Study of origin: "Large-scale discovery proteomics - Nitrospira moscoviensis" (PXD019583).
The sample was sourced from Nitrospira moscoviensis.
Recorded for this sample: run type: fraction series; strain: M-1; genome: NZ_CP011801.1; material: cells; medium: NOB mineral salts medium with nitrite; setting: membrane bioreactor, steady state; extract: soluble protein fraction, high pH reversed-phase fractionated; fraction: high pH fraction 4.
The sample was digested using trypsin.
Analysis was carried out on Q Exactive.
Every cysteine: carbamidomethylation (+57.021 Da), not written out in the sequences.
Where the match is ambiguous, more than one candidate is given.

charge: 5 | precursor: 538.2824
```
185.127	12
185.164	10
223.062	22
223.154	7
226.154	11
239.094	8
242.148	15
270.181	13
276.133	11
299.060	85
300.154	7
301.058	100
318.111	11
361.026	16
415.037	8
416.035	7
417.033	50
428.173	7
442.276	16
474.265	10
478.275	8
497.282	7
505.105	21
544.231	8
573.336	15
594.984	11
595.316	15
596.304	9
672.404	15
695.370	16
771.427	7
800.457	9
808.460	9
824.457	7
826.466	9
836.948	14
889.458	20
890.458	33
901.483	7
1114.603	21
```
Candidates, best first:
1) QSETQTVLQMADLKPKPATEESKK: 0.60
Identified fragments: 428.173 b4-H2O, 474.265 y4-NH3, 771.427 y14++, 836.948 y15++, 889.458 y8, 1114.603 y10